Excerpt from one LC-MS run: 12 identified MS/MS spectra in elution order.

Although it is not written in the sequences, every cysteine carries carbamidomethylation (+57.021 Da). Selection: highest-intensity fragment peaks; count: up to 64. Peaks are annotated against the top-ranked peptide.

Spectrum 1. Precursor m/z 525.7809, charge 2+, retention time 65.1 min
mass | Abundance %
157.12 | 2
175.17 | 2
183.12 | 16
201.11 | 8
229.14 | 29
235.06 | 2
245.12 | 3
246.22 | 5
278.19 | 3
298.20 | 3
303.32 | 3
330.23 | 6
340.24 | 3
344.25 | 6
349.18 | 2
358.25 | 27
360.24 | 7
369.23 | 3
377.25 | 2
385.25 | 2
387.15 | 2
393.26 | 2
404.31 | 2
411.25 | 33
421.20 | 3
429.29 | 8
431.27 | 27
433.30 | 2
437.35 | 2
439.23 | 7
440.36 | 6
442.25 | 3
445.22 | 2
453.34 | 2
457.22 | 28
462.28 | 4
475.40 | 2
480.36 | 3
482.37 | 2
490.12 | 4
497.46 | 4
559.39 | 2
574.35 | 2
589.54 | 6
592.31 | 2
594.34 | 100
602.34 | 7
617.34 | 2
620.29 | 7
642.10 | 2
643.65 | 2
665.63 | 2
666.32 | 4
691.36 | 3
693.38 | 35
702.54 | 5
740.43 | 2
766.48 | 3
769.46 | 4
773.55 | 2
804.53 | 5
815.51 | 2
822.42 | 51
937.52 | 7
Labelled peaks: {"201.11": "a2", "229.14": "b2", "246.22": "y2", "330.23": "a3", "340.24": "b3-H2O", "358.25": "b3", "360.24": "y3", "429.29": "a4", "431.27": "y4", "439.23": "b4-H2O", "457.22": "b4", "592.31": "a5", "594.34": "y5", "602.34": "b5-H2O", "620.29": "b5", "691.36": "b6", "693.38": "y6", "804.53": "y7-H2O", "822.42": "y7", "937.52": "y8"}
Candidate: LDEVYANVK
Match confidence: 0.99
Modifications: none; Elemental formula: C47H75N11O16; Explained intensity: 69%; Bonds covered: 7 of 8; Neutral mass: 1049.547 Da

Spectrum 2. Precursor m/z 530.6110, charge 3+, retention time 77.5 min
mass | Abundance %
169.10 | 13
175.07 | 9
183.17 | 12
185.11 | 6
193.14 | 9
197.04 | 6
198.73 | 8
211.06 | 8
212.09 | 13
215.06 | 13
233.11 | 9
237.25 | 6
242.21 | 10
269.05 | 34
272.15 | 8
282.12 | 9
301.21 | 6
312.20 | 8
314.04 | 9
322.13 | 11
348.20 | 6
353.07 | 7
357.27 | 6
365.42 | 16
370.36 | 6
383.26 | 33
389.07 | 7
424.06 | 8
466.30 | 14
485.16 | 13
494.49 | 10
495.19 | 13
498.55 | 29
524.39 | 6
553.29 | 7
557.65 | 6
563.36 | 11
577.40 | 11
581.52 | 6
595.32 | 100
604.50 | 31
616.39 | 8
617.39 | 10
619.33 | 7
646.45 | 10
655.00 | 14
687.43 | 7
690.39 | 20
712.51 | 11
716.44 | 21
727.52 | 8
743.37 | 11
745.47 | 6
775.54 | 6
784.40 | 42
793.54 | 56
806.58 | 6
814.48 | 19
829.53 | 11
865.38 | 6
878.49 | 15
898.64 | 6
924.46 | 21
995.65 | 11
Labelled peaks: {"169.10": "b2", "282.12": "b3", "348.20": "y3-NH3", "383.26": "b4", "498.55": "y9 2+", "577.40": "b6-H2O", "595.32": "b6", "604.50": "y11 2+", "616.39": "y5", "655.00": "y12 2+", "687.43": "y6", "784.40": "y7", "995.65": "y9"}
Candidate: APITPDPNPAHNFAK
Match confidence: 0.99
Modifications: none; Elemental formula: C72H108N20O21; Explained intensity: 35%; Bonds covered: 7 of 14; Neutral mass: 1588.811 Da

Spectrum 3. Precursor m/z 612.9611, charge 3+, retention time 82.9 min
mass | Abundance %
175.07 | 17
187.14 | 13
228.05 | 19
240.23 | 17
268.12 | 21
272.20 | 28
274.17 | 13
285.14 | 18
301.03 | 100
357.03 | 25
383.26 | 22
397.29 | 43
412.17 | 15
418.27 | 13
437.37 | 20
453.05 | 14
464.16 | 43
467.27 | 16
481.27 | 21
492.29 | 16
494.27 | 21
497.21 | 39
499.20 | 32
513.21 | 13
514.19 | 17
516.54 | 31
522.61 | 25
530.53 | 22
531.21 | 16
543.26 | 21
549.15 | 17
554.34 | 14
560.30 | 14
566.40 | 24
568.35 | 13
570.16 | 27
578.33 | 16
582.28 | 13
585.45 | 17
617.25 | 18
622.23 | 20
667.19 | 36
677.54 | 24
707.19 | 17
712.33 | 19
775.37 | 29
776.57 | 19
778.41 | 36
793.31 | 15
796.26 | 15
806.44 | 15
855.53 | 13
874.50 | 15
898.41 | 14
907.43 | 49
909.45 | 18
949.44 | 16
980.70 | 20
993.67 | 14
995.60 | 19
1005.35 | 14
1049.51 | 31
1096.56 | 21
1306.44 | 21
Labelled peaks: {"301.03": "b2", "397.29": "b6 2+", "418.27": "y4", "464.16": "b3", "513.21": "y13 3+", "522.61": "y9 2+", "530.53": "b8 2+", "566.40": "y10 2+", "775.37": "b6-H2O", "778.41": "y7", "793.31": "b6", "907.43": "y8"}
Candidate: YHYEISHETCVALSK
Match confidence: 0.99
Modifications: only the fixed ones; Elemental formula: C81H121N21O26S; Explained intensity: 29%; Bonds covered: 7 of 14; Neutral mass: 1835.861 Da

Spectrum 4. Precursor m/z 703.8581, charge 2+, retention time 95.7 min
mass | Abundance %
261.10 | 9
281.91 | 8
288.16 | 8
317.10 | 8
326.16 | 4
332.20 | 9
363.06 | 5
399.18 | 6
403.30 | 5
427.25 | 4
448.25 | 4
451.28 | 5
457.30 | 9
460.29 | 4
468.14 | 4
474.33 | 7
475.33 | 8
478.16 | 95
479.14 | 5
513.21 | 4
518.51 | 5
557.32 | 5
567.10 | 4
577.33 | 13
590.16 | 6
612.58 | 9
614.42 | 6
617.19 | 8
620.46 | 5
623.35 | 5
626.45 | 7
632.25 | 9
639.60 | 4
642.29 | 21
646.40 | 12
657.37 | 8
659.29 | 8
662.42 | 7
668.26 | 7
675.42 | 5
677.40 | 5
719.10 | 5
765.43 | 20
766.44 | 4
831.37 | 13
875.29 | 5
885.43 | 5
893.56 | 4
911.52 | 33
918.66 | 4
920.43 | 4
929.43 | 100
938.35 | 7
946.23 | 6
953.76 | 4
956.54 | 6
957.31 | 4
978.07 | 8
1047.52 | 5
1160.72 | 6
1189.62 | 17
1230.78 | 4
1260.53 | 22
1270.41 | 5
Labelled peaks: {"460.29": "y4-H2O", "478.16": "y4", "479.14": "y4 13C", "577.33": "y5", "614.42": "a5", "642.29": "b5", "765.43": "y7", "766.44": "y7 13C", "911.52": "b8-H2O", "929.43": "b8", "1189.62": "b10", "1260.53": "b11"}
Candidate: LHEYVSTVPYAQ
Match confidence: 0.90
Modifications: none; Elemental formula: C65H95N15O20; Explained intensity: 52%; Bonds covered: 5 of 11; Neutral mass: 1405.702 Da

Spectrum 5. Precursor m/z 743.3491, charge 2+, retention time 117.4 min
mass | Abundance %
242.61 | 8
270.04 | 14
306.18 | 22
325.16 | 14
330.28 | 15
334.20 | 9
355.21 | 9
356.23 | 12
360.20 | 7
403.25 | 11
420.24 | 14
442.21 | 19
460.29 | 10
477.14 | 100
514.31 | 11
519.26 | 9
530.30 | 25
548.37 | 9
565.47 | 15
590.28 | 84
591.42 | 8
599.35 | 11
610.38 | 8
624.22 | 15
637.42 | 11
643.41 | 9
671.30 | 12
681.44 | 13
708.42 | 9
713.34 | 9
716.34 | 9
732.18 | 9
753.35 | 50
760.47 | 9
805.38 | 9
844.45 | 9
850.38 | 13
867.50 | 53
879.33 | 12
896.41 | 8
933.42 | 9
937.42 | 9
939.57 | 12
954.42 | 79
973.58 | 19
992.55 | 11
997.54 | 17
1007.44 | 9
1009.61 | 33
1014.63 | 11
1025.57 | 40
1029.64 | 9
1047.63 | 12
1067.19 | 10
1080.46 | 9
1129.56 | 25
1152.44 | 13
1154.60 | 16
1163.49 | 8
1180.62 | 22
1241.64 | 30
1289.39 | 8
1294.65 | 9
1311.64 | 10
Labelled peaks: {"306.18": "y2", "403.25": "y3-NH3", "420.24": "y3", "460.29": "y4-NH3", "477.14": "y4", "514.31": "b5-H2O", "590.28": "y5", "591.42": "y5 13C", "716.34": "b7-NH3", "753.35": "y6", "867.50": "y7", "879.33": "b8-NH3", "896.41": "b8", "954.42": "y8", "992.55": "b9-NH3", "1009.61": "b9", "1025.57": "y9", "1154.60": "y10", "1163.49": "b11-NH3", "1180.62": "b11", "1241.64": "y11", "1294.65": "b12-NH3", "1311.64": "b12"}
Candidate: LMSEASNYLGNMR
Match confidence: 0.99
Modifications: none; Elemental formula: C61H100N18O21S2; Explained intensity: 57%; Bonds covered: 11 of 12; Neutral mass: 1484.684 Da

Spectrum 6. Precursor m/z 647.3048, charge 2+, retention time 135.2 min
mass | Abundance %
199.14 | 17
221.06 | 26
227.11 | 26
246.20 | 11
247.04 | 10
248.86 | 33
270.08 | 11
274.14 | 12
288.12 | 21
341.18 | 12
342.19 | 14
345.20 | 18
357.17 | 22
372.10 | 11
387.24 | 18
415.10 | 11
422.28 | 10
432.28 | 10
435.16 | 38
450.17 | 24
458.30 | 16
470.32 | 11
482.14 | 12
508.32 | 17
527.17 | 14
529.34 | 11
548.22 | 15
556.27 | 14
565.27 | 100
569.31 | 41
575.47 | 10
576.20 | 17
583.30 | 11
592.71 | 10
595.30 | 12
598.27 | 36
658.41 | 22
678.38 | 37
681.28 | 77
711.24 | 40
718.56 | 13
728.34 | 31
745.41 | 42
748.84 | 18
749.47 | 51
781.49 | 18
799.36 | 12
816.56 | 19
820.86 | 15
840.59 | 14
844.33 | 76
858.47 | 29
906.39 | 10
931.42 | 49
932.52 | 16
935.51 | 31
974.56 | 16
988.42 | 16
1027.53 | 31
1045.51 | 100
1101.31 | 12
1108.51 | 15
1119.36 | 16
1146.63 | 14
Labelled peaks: {"221.06": "a2", "270.08": "y2-H2O", "288.12": "y2", "341.18": "y5 2+", "435.16": "y3", "450.17": "b4", "548.22": "y4-H2O", "681.28": "y5", "711.24": "b6-NH3", "728.34": "b6", "844.33": "y6", "931.42": "y7", "932.52": "y7 13C", "988.42": "b8-H2O", "1045.51": "y8", "1119.36": "b9"}
Candidate: FTNSYDMFIR
Match confidence: 0.99
Modifications: none; Elemental formula: C59H84N14O17S; Explained intensity: 37%; Bonds covered: 8 of 9; Neutral mass: 1292.595 Da

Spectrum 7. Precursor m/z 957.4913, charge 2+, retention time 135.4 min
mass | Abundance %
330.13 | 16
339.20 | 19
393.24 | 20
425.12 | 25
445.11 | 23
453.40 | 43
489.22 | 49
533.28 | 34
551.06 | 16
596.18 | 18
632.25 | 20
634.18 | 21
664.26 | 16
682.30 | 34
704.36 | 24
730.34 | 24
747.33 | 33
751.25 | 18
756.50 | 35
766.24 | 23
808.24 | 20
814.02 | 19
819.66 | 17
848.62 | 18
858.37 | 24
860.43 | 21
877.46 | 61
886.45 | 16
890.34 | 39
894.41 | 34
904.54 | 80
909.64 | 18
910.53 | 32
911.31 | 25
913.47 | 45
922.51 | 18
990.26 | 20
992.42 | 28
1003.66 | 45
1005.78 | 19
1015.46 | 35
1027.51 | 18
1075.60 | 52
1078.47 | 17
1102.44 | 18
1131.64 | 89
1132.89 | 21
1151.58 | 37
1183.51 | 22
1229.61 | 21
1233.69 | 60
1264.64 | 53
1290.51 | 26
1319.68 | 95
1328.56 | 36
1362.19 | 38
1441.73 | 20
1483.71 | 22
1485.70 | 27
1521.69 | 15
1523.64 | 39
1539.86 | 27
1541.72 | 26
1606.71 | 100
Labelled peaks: {"664.26": "b6-H2O", "682.30": "b6", "766.24": "b7-NH3", "886.45": "y10-H2O", "894.41": "b9-NH3", "904.54": "y10", "992.42": "b10-H2O", "1003.66": "y11", "1131.64": "y13", "1319.68": "y15", "1441.73": "a15"}
Candidate: YGNPYSTGAVTGSLTAGLGK
Match confidence: 0.90
Modifications: none; Elemental formula: C84H132N22O29; Explained intensity: 24%; Bonds covered: 5 of 19; Neutral mass: 1912.968 Da

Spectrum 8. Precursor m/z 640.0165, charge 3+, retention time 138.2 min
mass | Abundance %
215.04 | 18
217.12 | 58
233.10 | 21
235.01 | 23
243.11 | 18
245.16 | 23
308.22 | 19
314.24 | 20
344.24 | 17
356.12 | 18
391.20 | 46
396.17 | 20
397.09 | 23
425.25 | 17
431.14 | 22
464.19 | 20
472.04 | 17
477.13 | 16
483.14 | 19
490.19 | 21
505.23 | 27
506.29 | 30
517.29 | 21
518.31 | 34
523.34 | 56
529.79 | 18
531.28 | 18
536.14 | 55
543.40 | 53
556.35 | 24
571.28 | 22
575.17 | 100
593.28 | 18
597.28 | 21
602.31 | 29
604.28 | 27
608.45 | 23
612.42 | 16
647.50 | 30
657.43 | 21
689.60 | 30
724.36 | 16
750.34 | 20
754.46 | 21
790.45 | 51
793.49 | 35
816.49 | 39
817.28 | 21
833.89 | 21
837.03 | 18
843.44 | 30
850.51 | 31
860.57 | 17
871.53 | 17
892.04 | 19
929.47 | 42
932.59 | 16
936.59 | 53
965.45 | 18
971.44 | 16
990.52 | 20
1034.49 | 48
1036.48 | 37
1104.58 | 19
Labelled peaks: {"506.29": "b5-NH3", "518.31": "y4", "523.34": "b5", "529.79": "b10 2+", "556.35": "b11-H2O 2+ or y16 3+", "575.17": "y5", "602.31": "b6-H2O", "816.49": "b8", "833.89": "y16 2+", "843.44": "y8-NH3", "860.57": "y8", "929.47": "b9"}
Candidate: HNASLPPVLEATLGYHAK
Match confidence: 0.99
Modifications: none; Elemental formula: C87H136N24O25; Explained intensity: 25%; Bonds covered: 7 of 17; Neutral mass: 1917.028 Da

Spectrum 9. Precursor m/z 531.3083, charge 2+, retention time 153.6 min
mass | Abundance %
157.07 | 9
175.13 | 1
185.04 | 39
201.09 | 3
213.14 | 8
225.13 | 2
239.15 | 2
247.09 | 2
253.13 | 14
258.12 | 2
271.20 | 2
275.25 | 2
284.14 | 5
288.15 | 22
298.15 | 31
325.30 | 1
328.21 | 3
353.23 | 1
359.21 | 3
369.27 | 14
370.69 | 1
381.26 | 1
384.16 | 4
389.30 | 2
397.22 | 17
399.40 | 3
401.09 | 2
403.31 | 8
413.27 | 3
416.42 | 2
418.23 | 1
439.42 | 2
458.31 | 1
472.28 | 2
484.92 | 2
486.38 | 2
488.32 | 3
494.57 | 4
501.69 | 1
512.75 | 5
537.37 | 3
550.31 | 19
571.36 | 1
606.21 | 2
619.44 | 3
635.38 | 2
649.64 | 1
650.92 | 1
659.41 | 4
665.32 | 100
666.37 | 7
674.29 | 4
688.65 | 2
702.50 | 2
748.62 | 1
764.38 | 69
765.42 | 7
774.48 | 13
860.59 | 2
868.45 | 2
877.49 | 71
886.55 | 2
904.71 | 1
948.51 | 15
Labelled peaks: {"157.07": "y1-H2O or a2", "185.04": "b2", "288.15": "y2", "298.15": "b3", "369.27": "a4", "397.22": "b4", "403.31": "y3", "439.42": "y7 2+", "550.31": "y4", "659.41": "b6", "665.32": "y5", "666.37": "y5 13C", "764.38": "y6", "765.42": "y6 13C", "774.48": "b7", "877.49": "y7", "948.51": "y8"}
Candidate: IALVDFDLR
Match confidence: 0.99
Modifications: none; Elemental formula: C49H80N12O14; Explained intensity: 79%; Bonds covered: 7 of 8; Neutral mass: 1060.602 Da

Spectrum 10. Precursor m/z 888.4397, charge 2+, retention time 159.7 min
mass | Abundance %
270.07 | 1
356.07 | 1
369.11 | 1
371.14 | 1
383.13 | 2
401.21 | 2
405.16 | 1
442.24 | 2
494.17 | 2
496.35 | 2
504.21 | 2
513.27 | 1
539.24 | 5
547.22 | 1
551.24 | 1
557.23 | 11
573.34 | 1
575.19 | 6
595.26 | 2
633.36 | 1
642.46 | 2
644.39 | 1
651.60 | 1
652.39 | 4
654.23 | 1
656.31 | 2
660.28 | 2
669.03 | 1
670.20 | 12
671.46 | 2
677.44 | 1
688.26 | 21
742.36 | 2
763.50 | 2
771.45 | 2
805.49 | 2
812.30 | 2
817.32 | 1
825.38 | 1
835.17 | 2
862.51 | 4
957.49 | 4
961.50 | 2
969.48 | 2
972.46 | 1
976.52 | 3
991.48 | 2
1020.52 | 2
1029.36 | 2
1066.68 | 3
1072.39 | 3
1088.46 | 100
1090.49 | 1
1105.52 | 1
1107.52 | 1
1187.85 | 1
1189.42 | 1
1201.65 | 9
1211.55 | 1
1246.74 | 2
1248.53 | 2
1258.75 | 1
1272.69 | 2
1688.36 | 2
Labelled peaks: {"557.23": "b5-H2O", "575.19": "b5", "660.28": "a6", "670.20": "b6-H2O", "688.26": "b6", "771.45": "y13-H2O 2+", "862.51": "y7", "1088.46": "y9", "1201.65": "y10"}
Candidate: DTWTAIPEPNFSLER
Match confidence: 0.99
Modifications: none; Elemental formula: C80H118N20O26; Explained intensity: 63%; Bonds covered: 3 of 14; Neutral mass: 1774.865 Da

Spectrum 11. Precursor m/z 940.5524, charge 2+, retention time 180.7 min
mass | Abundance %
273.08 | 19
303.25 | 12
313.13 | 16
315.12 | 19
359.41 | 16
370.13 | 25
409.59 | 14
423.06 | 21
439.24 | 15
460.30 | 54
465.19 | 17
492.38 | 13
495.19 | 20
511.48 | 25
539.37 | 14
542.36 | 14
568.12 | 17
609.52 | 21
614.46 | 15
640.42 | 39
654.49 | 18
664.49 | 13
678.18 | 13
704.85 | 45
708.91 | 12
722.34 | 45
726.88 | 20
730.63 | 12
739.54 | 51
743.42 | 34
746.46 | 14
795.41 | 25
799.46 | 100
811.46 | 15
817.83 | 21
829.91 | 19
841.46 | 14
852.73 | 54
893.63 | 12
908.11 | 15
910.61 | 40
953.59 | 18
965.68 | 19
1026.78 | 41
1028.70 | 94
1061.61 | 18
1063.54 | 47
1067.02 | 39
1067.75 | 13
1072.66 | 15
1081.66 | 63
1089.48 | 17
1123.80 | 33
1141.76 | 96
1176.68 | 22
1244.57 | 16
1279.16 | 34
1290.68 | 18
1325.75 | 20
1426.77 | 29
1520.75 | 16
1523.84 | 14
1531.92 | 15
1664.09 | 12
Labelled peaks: {"460.30": "y4", "640.42": "b7", "739.54": "b8", "799.46": "y7", "852.73": "b9", "953.59": "b10", "1028.70": "y9", "1081.66": "b11", "1141.76": "y10", "1426.77": "y13"}
Candidate: GLAIVADVLTQPLEVVSR
Match confidence: 0.90
Modifications: none; Elemental formula: C84H146N22O26; Explained intensity: 35%; Bonds covered: 7 of 17; Neutral mass: 1879.090 Da

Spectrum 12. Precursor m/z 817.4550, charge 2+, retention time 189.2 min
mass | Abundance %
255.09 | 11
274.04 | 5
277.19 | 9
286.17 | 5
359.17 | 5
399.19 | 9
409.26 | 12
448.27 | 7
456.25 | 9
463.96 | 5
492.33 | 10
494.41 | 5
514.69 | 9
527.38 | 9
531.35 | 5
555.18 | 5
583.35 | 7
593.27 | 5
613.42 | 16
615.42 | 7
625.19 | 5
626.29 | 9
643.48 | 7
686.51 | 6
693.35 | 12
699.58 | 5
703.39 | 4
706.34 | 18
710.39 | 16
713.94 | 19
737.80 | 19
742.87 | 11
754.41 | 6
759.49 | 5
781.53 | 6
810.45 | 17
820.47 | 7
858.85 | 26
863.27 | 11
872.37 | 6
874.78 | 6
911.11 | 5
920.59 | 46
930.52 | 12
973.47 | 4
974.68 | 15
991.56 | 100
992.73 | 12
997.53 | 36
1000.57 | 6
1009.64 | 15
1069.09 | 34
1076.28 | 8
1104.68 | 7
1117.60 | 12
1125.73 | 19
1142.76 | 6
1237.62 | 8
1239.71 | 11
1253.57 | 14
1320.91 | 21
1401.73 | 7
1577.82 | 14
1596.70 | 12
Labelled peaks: {"286.17": "a3", "359.17": "y3-H2O", "492.33": "y4", "593.27": "y5", "615.42": "a6", "625.19": "b6-H2O", "643.48": "b6", "686.51": "a7", "706.34": "y6", "710.39": "y13 2+", "920.59": "y8", "973.47": "y9-H2O", "974.68": "y9-NH3", "991.56": "y9", "992.73": "y9 13C", "1104.68": "y10", "1142.76": "b11", "1239.71": "b12-H2O", "1320.91": "y12", "1401.73": "y13-H2O"}
Candidate: TIVDTIATLLTDETK
Match confidence: 0.99
Modifications: none; Elemental formula: C71H124N16O27; Explained intensity: 39%; Bonds covered: 8 of 14; Neutral mass: 1632.895 Da

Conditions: The sample was prepared from Leishmania donovani. Conditions of this sample: strain: HU3; material: promastigote cells; time: mid-logarithmic growth phase; medium: RPMI with 10% fetal bovine serum and hemin. Enzyme: trypsin. Mass spectrometer: LTQ Orbitrap Velos. Fragment m/z values are accurate only to about 0.5.